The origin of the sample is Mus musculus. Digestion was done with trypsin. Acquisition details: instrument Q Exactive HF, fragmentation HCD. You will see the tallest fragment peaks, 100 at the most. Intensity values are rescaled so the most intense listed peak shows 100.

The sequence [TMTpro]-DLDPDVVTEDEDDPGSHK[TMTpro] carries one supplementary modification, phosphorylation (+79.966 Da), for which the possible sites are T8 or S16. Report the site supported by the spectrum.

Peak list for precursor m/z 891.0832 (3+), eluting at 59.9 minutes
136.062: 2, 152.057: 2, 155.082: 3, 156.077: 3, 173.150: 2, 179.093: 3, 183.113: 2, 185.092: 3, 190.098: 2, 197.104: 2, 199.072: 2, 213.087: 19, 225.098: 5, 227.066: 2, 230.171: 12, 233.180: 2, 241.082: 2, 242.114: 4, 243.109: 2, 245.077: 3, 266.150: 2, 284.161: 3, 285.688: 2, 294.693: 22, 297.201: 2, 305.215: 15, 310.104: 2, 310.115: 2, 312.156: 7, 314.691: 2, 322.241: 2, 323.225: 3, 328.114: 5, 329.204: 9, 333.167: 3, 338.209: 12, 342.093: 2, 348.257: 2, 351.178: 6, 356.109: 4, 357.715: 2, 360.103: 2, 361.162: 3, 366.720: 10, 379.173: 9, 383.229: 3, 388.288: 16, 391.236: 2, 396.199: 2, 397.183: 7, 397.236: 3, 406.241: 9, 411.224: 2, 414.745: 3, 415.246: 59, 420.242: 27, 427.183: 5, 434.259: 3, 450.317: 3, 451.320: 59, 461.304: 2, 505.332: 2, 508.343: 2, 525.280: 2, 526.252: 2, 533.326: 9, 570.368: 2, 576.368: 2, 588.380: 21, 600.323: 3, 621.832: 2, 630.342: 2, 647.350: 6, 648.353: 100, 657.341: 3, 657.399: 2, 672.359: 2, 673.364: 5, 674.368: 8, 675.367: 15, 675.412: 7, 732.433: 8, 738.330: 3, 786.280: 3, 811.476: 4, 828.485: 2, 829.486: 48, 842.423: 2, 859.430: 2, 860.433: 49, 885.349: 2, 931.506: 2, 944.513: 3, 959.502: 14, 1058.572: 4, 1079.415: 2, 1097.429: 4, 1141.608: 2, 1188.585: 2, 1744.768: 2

The residue carrying it is T8: [TMTpro]-DLDPDVVT[Phospho]EDEDDPGSHK[TMTpro]. Placement on T8 fits y3^2+ at 338.209, y5^2+ at 415.246 and y5 at 829.486; placement on S16 does not.

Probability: 99%
Peak annotations:
155.082,PG internal
185.092,DP-CO internal
197.104,SH-CO internal
213.087,DP internal
225.098,SH internal
227.066,ED-H2O internal
242.114,PGS internal
245.077,ED internal
294.693,y2^2+
305.215,intact tag
312.156,PDV internal
328.114,DPD internal
329.204,y3-H2O^2+
338.209,y3^2+
342.093,DED-H2O internal
357.715,y4-H2O^2+
360.103,DED internal
366.720,y4^2+
379.173,PGSH internal
406.241,y5-H2O^2+
411.224,PDVV internal
415.246,y5^2+
420.242,b1
427.183,DPDV internal
451.320,y1
505.332,a2
533.326,b2
570.368,y2-H2O
588.380,y2
630.342,b3-H2O
648.353,b3
657.399,y3-H2O
675.412,y3
732.433,y4
811.476,y5-H2O
829.486,y5
842.423,b5-H2O
860.433,b5
931.506,a6
944.513,y6
959.502,b6
1058.572,b7
1141.608,b8-H3PO4
1188.585,y8
1744.768,b13-H3PO4